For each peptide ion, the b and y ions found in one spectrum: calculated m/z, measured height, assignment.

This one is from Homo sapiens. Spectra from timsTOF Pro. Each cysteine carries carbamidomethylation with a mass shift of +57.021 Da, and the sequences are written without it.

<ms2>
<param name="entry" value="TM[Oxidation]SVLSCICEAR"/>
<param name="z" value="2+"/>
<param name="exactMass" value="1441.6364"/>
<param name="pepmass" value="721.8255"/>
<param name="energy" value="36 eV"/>
<msms>
  <Peak MZ="246.156" i="0.864" annotation="y2"/>
  <Peak MZ="249.090" i="1.000" annotation="b2"/>
  <Peak MZ="336.122" i="0.364" annotation="b3"/>
  <Peak MZ="375.199" i="0.482" annotation="y3"/>
  <Peak MZ="435.191" i="0.536" annotation="b4"/>
  <Peak MZ="535.229" i="0.655" annotation="y4"/>
  <Peak MZ="548.275" i="0.400" annotation="b5"/>
  <Peak MZ="648.313" i="0.545" annotation="y5"/>
  <Peak MZ="808.344" i="0.427" annotation="y6"/>
  <Peak MZ="895.376" i="0.500" annotation="y7"/>
  <Peak MZ="1008.460" i="0.682" annotation="y8"/>
  <Peak MZ="1107.529" i="0.218" annotation="y9"/>
  <Peak MZ="1194.561" i="0.609" annotation="y10"/>
</msms>
</ms2>

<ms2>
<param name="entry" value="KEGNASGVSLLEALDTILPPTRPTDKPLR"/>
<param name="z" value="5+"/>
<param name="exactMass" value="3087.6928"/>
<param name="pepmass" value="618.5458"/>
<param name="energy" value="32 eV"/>
<msms>
  <Peak MZ="294.143" i="0.333" annotation="b6++"/>
  <Peak MZ="315.166" i="0.196" annotation="b3"/>
  <Peak MZ="385.256" i="0.667" annotation="y3"/>
  <Peak MZ="415.704" i="0.471" annotation="b9++"/>
  <Peak MZ="429.209" i="0.434" annotation="b4"/>
  <Peak MZ="472.246" i="0.286" annotation="b10++"/>
  <Peak MZ="491.793" i="0.476" annotation="y8++"/>
  <Peak MZ="500.246" i="0.138" annotation="b5"/>
  <Peak MZ="513.351" i="0.603" annotation="y4"/>
  <Peak MZ="587.278" i="0.402" annotation="b6"/>
  <Peak MZ="590.844" i="0.656" annotation="y10++"/>
  <Peak MZ="628.378" i="0.175" annotation="y5"/>
  <Peak MZ="639.370" i="0.629" annotation="y11++"/>
  <Peak MZ="644.300" i="0.418" annotation="b7"/>
  <Peak MZ="695.912" i="1.000" annotation="y12++"/>
  <Peak MZ="729.425" i="0.111" annotation="y6"/>
  <Peak MZ="743.368" i="0.333" annotation="b8"/>
  <Peak MZ="752.454" i="0.714" annotation="y13++"/>
  <Peak MZ="802.978" i="0.291" annotation="y14++"/>
  <Peak MZ="826.478" i="0.238" annotation="y7"/>
  <Peak MZ="830.400" i="0.598" annotation="b9"/>
  <Peak MZ="860.491" i="0.683" annotation="y15++"/>
  <Peak MZ="917.033" i="0.349" annotation="y16++"/>
  <Peak MZ="943.484" i="0.746" annotation="b10"/>
  <Peak MZ="952.552" i="0.063" annotation="y17++"/>
  <Peak MZ="1017.073" i="0.286" annotation="y18++"/>
  <Peak MZ="1056.568" i="0.159" annotation="b11"/>
  <Peak MZ="1073.615" i="0.365" annotation="y19++"/>
  <Peak MZ="1185.611" i="0.138" annotation="b12"/>
  <Peak MZ="1256.648" i="0.228" annotation="b13"/>
</msms>
</ms2>

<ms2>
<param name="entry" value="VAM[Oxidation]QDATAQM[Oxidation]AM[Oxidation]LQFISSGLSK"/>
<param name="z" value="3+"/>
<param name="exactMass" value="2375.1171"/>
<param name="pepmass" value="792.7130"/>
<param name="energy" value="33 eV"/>
<msms>
  <Peak MZ="234.145" i="0.117" annotation="y2"/>
  <Peak MZ="318.148" i="0.145" annotation="b3"/>
  <Peak MZ="347.229" i="0.380" annotation="y3"/>
  <Peak MZ="404.250" i="0.268" annotation="y4"/>
  <Peak MZ="446.207" i="0.402" annotation="b4"/>
  <Peak MZ="483.766" i="0.257" annotation="y9++"/>
  <Peak MZ="491.282" i="0.352" annotation="y5"/>
  <Peak MZ="540.308" i="0.285" annotation="y10++"/>
  <Peak MZ="561.234" i="0.313" annotation="b5"/>
  <Peak MZ="578.314" i="1.000" annotation="y6"/>
  <Peak MZ="613.826" i="0.480" annotation="y11++"/>
  <Peak MZ="632.271" i="0.441" annotation="b6"/>
  <Peak MZ="649.345" i="0.525" annotation="y12++"/>
  <Peak MZ="691.398" i="0.827" annotation="y7"/>
  <Peak MZ="722.862" i="0.531" annotation="y13++"/>
  <Peak MZ="733.319" i="0.469" annotation="b7"/>
  <Peak MZ="786.892" i="0.240" annotation="y14++"/>
  <Peak MZ="804.356" i="0.352" annotation="b8"/>
  <Peak MZ="822.410" i="0.129" annotation="y15++"/>
  <Peak MZ="838.467" i="0.335" annotation="y8"/>
  <Peak MZ="872.934" i="0.346" annotation="y16++"/>
  <Peak MZ="908.453" i="0.246" annotation="y17++"/>
  <Peak MZ="932.414" i="0.235" annotation="b9"/>
  <Peak MZ="965.966" i="0.263" annotation="y18++"/>
  <Peak MZ="966.525" i="0.419" annotation="y9"/>
  <Peak MZ="1029.995" i="0.067" annotation="y19++"/>
  <Peak MZ="1079.450" i="0.263" annotation="b10"/>
  <Peak MZ="1079.609" i="0.223" annotation="y10"/>
  <Peak MZ="1103.513" i="0.151" annotation="y20++"/>
  <Peak MZ="1150.487" i="0.195" annotation="b11"/>
  <Peak MZ="1226.645" i="0.229" annotation="y11"/>
  <Peak MZ="1297.682" i="0.207" annotation="y12"/>
</msms>
</ms2>

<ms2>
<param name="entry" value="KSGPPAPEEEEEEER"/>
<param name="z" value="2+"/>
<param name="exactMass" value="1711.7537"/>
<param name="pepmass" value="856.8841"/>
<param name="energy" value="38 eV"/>
<msms>
  <Peak MZ="304.162" i="0.721" annotation="y2"/>
  <Peak MZ="370.208" i="0.750" annotation="b4"/>
  <Peak MZ="433.204" i="0.971" annotation="y3"/>
  <Peak MZ="467.261" i="0.515" annotation="b5"/>
  <Peak MZ="538.298" i="0.838" annotation="b6"/>
  <Peak MZ="562.247" i="0.735" annotation="y4"/>
  <Peak MZ="764.394" i="1.000" annotation="b8"/>
  <Peak MZ="893.436" i="0.868" annotation="b9"/>
  <Peak MZ="949.375" i="0.574" annotation="y7"/>
  <Peak MZ="1175.470" i="0.323" annotation="y9"/>
  <Peak MZ="1280.564" i="0.618" annotation="b12"/>
  <Peak MZ="1440.613" i="0.382" annotation="y12"/>
</msms>
</ms2>

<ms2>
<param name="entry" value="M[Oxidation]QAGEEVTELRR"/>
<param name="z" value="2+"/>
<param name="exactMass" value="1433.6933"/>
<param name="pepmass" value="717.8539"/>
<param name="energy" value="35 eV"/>
<msms>
  <Peak MZ="276.101" i="1.000" annotation="b2"/>
  <Peak MZ="347.138" i="0.198" annotation="b3"/>
  <Peak MZ="404.160" i="0.248" annotation="b4"/>
  <Peak MZ="444.304" i="0.518" annotation="y3"/>
  <Peak MZ="533.202" i="0.095" annotation="b5"/>
  <Peak MZ="573.347" i="0.185" annotation="y4"/>
  <Peak MZ="662.245" i="0.225" annotation="b6"/>
  <Peak MZ="674.394" i="0.108" annotation="y5"/>
  <Peak MZ="761.313" i="0.225" annotation="b7"/>
  <Peak MZ="773.463" i="0.329" annotation="y6"/>
  <Peak MZ="902.505" i="0.050" annotation="y7"/>
  <Peak MZ="1088.569" i="0.126" annotation="y9"/>
  <Peak MZ="1260.589" i="0.180" annotation="b11"/>
  <Peak MZ="1287.665" i="0.212" annotation="y11"/>
</msms>
</ms2>

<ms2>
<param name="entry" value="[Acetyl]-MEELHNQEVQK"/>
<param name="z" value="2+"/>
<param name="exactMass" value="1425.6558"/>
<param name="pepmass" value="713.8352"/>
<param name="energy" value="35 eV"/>
<msms>
  <Peak MZ="275.171" i="0.600" annotation="y2"/>
  <Peak MZ="303.101" i="0.100" annotation="b2"/>
  <Peak MZ="374.240" i="0.520" annotation="y3"/>
  <Peak MZ="432.144" i="0.430" annotation="b3"/>
  <Peak MZ="503.282" i="1.000" annotation="y4"/>
  <Peak MZ="545.228" i="0.220" annotation="b4"/>
  <Peak MZ="631.341" i="0.420" annotation="y5"/>
  <Peak MZ="682.286" i="0.260" annotation="b5"/>
  <Peak MZ="745.384" i="0.680" annotation="y6"/>
  <Peak MZ="796.329" i="0.710" annotation="b6"/>
  <Peak MZ="882.443" i="0.500" annotation="y7"/>
  <Peak MZ="995.527" i="0.580" annotation="y8"/>
  <Peak MZ="1053.431" i="0.250" annotation="b8"/>
  <Peak MZ="1152.499" i="0.490" annotation="b9"/>
  <Peak MZ="1280.558" i="0.120" annotation="b10"/>
</msms>
</ms2>